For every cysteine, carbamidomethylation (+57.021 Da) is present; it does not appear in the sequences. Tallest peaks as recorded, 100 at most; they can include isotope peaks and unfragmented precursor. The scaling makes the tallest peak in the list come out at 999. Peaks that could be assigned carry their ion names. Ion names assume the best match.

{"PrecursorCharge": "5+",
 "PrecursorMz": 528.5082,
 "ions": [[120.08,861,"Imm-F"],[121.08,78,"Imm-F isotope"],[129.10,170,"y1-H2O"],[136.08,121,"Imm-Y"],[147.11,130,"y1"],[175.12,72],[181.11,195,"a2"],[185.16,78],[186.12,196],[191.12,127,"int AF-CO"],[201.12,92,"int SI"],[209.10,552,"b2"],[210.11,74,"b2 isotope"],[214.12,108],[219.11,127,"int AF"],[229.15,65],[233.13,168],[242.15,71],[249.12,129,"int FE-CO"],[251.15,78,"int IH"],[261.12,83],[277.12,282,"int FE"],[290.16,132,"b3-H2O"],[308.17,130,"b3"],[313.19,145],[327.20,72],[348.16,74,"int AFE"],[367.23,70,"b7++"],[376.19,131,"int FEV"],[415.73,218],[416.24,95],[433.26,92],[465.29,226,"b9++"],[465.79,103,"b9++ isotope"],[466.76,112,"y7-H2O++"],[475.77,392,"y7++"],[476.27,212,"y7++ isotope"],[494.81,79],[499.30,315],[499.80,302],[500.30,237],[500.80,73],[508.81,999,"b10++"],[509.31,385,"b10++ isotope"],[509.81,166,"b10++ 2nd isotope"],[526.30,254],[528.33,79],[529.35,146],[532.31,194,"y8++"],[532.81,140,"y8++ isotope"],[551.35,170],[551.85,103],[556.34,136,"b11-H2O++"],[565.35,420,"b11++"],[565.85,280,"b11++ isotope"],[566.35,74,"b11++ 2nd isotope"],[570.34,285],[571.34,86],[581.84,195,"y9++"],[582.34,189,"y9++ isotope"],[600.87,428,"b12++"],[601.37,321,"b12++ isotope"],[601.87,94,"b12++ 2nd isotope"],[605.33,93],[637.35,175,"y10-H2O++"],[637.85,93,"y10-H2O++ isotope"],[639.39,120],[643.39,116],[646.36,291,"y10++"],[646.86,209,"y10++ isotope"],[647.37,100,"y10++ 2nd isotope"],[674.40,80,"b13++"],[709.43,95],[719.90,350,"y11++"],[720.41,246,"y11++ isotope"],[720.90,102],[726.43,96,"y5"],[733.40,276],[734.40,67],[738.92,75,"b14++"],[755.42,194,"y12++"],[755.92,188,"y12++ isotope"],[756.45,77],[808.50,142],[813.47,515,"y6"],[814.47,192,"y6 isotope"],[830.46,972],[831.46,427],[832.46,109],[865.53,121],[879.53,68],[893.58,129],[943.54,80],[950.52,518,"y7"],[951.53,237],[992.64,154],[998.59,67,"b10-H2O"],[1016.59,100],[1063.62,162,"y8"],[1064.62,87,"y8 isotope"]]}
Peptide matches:
1. HAVGLVRPVSIAFEVIHSFRLYK	0.99
Modifications: none
Calculated monoisotopic mass: 2637.4907 Da
Error: +5.2 ppm
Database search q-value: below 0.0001

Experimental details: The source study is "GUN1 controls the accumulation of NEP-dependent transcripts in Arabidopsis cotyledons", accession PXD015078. The sample is from Arabidopsis thaliana. Recorded for this sample: strain: Col-0; genotype: wild type; material: seedlings (cotyledons); treatment: none (no lincomycin); time: 6 days after sowing; extract: soluble protein fraction. Proteins were proteolysed with trypsin. Acquired on Q Exactive.